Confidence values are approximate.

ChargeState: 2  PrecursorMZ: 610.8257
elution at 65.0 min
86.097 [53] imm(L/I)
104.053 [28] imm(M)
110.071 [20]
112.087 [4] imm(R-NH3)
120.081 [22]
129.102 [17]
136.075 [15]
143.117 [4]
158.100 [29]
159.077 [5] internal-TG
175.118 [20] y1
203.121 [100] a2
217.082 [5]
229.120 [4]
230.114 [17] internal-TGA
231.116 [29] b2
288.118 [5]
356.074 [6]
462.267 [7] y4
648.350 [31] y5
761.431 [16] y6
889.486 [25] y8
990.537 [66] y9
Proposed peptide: MVTGALWSVTR
Probability correct: 99%
Competing matches: none in contention
PTMs: none | Molecular formula: C54H89N15O15S | Intensity explained: 76% | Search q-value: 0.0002 | Residues the ladder does not order: M1-V2, G4-A5, S8-T10

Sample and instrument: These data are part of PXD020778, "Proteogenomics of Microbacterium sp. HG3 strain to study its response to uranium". Sampled organism(s): Microbacterium sp. Sample conditions: strain: HG3. Digestion was done with trypsin. Instrument | Q Exactive HF.